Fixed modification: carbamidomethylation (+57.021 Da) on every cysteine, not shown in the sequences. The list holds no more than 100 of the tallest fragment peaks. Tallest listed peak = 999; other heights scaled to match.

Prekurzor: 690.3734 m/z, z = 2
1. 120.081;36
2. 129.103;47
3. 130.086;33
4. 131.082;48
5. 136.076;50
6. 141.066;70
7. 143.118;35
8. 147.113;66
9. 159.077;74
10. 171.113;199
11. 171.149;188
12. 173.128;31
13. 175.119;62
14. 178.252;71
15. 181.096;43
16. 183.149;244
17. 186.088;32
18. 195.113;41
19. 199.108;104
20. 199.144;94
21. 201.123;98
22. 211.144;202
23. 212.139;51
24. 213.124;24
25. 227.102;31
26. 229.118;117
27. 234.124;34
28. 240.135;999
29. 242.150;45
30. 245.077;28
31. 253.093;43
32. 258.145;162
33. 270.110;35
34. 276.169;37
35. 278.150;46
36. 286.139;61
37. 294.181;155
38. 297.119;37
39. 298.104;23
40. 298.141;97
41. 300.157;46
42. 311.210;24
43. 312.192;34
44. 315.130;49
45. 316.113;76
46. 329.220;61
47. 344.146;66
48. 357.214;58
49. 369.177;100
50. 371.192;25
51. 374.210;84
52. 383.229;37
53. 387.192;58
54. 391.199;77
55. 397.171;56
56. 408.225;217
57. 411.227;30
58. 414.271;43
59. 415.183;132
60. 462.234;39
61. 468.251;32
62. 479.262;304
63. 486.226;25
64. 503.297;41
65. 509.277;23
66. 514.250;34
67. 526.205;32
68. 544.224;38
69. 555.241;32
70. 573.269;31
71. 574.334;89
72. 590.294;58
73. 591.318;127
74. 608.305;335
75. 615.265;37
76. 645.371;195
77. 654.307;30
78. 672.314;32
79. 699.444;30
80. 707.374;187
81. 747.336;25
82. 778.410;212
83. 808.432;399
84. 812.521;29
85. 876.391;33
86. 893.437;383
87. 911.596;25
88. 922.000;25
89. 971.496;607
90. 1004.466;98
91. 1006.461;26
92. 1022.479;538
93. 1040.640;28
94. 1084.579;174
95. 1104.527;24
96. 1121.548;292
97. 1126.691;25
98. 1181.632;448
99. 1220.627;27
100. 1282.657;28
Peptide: PTPLYYAANLTR [secure, 99%]
Formula: C64H98N16O18
Monoisotopic mass: 1378.7245 Da
Intensity explained: 31%
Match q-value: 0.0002
Neutral mass: 1378.732 Da
Marked peaks:
136.076,Y immonium
171.113,a2+
175.119,y1+
181.096,b2-H2O+
199.108,b2+
276.169,y2+
278.150,b3-H2O+
294.181,TPL-H2O internal
312.192,TPL internal
374.210,PLY internal
503.297,y4+
574.334,y5+
591.318,y10++
608.305,PLYYA internal
645.371,y6+
808.432,y7+
971.496,y8+
1084.579,y9+
1181.632,y10+

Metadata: Species sampled: Moorella thermoacetica ATCC 39073. Sample conditions: strain: ATCC 39073. Proteins were proteolysed with trypsin. Spectra from Orbitrap Fusion Lumos, fragmentation method HCD.